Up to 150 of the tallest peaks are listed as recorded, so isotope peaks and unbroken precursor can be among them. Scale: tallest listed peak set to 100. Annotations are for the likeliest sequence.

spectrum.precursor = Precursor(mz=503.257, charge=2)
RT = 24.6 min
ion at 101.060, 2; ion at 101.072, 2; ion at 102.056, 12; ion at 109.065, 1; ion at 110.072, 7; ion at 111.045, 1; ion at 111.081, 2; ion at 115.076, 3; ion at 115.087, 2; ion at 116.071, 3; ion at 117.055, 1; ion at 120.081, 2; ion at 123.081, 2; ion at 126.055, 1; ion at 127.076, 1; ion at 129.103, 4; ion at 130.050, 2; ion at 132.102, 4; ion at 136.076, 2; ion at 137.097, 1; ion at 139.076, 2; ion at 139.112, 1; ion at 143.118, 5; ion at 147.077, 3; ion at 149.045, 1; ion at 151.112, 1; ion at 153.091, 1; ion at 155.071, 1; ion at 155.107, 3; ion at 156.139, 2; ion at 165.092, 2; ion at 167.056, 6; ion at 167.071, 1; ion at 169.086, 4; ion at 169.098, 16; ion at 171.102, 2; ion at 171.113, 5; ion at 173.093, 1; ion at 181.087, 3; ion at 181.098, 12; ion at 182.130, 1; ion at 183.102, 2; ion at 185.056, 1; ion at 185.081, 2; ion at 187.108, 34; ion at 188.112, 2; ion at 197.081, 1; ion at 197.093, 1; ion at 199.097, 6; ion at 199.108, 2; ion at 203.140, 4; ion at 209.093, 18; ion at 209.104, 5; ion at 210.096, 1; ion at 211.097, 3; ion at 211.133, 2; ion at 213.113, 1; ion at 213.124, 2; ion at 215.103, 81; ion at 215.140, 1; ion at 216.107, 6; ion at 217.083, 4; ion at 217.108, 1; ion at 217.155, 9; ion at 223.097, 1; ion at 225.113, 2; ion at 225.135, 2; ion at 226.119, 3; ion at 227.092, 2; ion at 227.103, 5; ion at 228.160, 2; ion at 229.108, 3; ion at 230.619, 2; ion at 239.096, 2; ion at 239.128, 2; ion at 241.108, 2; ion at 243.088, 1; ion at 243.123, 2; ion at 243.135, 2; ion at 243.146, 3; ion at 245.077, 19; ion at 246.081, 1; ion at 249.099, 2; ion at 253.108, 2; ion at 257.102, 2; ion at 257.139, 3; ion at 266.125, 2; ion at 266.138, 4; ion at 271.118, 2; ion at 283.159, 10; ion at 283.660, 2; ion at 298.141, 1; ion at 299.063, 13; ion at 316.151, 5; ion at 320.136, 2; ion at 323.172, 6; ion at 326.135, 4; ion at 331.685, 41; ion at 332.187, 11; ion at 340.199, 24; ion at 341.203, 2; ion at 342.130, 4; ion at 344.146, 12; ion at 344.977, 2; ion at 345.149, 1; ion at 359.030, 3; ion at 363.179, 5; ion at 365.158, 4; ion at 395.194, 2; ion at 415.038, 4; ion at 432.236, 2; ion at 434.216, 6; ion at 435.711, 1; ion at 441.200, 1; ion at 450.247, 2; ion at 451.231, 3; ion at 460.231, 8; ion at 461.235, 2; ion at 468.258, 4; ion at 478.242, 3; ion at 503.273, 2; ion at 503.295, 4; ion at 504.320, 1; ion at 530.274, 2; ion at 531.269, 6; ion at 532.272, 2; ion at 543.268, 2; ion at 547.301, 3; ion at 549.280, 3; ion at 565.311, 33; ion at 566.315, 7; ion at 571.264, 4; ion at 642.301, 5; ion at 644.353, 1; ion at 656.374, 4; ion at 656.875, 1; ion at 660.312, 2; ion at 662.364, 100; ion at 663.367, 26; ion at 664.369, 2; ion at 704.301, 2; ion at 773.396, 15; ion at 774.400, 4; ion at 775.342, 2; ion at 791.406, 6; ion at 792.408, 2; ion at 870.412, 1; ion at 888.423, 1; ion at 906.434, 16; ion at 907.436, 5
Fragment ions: 132.10 y1 +L, 203.14 y2 +A, 340.20 y3 +H, 468.26 y4 +Q, 565.31 y5 +P, 283.16 y5^2+, 662.36 y6 +P, 331.69 y6^2+, 791.41 y7 +E, 906.43 y8 +D, 215.10 b2 +VD, 344.15 b3 +E, 441.20 b4 +P, 450.25 y4-18, 451.23 y4-17, 226.12 y4-17^2+, 323.17 y6-17^2+, 773.40 y7-18, 888.42 y8-18, 197.09 b2-18, 326.14 b3-18, 187.11 a2, 316.15 a3, 199.11 internal EP-28, 209.09 internal EP-18, 209.10 internal HA, 217.08 internal DE-28, 227.10 internal EP, 245.08 internal DE, 266.13 internal QH, 342.13 internal DEP, 363.18 internal PQH, 434.22 internal PQHA, 460.23 internal PPQH, 531.27 internal PPQHA, 101.07 imm. Q, 102.06 imm. E, 110.07 imm. H, 188.11 a2 iso1, 210.10 internal EP-18 iso1, 216.11 b2 iso1, 217.11 b2 iso2, 246.08 internal DE iso1, 283.66 y5^2+ iso1, 332.19 y6^2+ iso1, 341.20 y3 iso1, 345.15 b3 iso1, 461.24 internal PPQH iso1, 532.27 internal PPQHA iso1, 566.32 y5 iso1, 663.37 y6 iso1, 664.37 y6 iso2, 774.40 y7-18 iso1, 792.41 y7 iso1, 907.44 y8 iso1
Suggested sequence: VDEPPQHAL (confidence 99%)
Calculated mass: 1004.4927 Da; Matched intensity: 70%; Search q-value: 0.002; Protein match: Phosphatidylethanolamine-binding protein 1 (Pebp1, P70296)

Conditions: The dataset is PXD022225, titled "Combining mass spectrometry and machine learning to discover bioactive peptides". The specimen is from Mus musculus. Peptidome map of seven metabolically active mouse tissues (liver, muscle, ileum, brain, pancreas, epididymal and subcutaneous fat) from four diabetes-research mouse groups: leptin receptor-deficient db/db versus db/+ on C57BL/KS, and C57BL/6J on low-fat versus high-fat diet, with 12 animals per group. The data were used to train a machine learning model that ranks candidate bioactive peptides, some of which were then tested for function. The sample: material: brain; strain: C57BL/KS; genotype: Lepr db/+; health: lean control; time: age 15 weeks. No protease digestion was performed before the peptides were measured. Fragmentation method: HCD.